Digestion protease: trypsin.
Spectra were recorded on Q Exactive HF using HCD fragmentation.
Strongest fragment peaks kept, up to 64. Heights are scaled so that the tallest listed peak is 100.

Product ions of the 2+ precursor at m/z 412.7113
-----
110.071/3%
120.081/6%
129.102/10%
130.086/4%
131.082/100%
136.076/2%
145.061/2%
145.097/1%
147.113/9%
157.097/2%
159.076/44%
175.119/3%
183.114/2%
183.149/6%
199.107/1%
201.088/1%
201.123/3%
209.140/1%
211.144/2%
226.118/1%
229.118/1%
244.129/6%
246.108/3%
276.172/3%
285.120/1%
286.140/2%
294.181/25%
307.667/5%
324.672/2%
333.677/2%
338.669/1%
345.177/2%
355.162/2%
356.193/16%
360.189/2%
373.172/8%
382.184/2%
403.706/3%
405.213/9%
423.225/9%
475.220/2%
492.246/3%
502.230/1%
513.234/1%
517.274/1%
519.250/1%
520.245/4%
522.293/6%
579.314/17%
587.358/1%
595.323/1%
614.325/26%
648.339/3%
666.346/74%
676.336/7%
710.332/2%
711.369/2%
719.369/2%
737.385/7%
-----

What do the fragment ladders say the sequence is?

The precursor at m/z 412.7113, charge 2+, has a neutral mass of 823.408 Da.

y-ion ladder, read starting at the C-terminus, from H2O plus a proton (19.018):
y1 147.113: +128.095 = K
y2 294.181: +147.068 = F
y3 423.225: +129.044 = E
y4 522.293: +99.068 = V
y5 579.314: +57.021 = G
y6 666.346: +87.032 = S
y7 737.385: +71.039 = A
MH+ minus the last y ion: 87.03 = S

From a start of one proton (1.007), the b ions read from the N-terminal end:
b2 159.076: +158.069 = perhaps A + S, or G + T (order unknown)
b3 246.108: +87.032 = S

matched_peptide = SASGVEFK; calculated_mass = 823.408 Da.

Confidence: high, 99%
Annotated peaks: 131.082 a_2; 666.346 y_6; 159.076 b_2; 294.181 y_2; 579.314 y_5; 129.102 y_1-18; 147.113 y_1; 405.213 y_3-18; 423.225 y_3; 373.172 int SGVE; 737.385 y_7; 120.081 imm. F; 244.129 int SGV; 522.293 y_4; 130.086 y_1-17; 403.706 precursor-18(2+); 276.172 y_2-18; 201.123 int VE-28; 648.339 y_6-18; 246.108 b_3; 286.140 int GVE; 333.677 y_6(2+); 360.189 y_7-18(2+); 324.672 y_6-18(2+); 157.097 int GV; 145.061 int SG; 719.369 y_7-18; 226.118 int SGV-18; 229.118 int VE; 513.234 b_6-18; 285.120 b_4-18